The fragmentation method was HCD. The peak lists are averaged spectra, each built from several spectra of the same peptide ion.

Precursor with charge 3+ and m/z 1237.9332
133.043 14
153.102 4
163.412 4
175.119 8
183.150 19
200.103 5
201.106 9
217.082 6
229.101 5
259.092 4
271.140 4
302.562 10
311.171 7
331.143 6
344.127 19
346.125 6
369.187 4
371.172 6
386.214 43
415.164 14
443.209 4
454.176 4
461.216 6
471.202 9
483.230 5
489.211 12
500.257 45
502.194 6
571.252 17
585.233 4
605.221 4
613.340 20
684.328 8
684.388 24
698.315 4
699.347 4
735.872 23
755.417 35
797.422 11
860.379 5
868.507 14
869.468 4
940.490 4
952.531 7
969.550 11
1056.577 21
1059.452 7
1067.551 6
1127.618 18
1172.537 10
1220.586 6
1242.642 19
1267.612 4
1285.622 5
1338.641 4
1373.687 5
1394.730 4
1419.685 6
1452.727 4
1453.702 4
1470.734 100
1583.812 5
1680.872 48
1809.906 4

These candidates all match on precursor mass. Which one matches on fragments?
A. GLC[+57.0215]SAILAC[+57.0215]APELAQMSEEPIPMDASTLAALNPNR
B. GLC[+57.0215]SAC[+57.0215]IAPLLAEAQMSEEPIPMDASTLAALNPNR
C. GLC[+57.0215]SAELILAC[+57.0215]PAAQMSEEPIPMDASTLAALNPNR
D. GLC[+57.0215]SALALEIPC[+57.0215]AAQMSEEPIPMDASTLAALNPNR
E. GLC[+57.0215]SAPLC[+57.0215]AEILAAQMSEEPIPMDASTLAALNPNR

E, peptide GLC[+57.0215]SAPLC[+57.0215]AEILAAQMSEEPIPMDASTLAALNPNR. The number of matched b and y ions is 19 for A, 19 for B, 20 for C, 20 for D and 23 for E.

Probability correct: 99%
Interpreted peaks:
133.043 Imm-C(cam)
153.102 b2-18
175.119 y1
200.103 internal AQ
201.106 internal PM-28
217.082 internal SE
229.101 internal PM
259.092 internal EE
271.140 internal AAQ
331.143 b3
344.127 internal PMD
346.125 internal SEE
369.187 y3-17
371.172 internal PLC[+57.0215]
386.214 y3
415.164 internal PMDA
461.216 a5
471.202 b5-18
483.230 y4-17
489.211 b5
500.257 y4
502.194 internal PMDAS
571.252 internal PLC[+57.0215]AE
613.340 y5
684.328 internal PLC[+57.0215]AEI
684.388 y6
699.347 b7
735.872 y14^2
755.417 y7
868.507 y8
952.531 y9-17
969.550 y9
1056.577 y10
1059.452 b10
1127.618 y11
1172.537 b11
1242.642 y12
1267.612 b12-18
1285.622 b12
1338.641 b13-18
1373.687 y13
1452.727 y14-18
1453.702 y14-17
1470.734 y14
1583.812 y15
1680.872 y16
1809.906 y17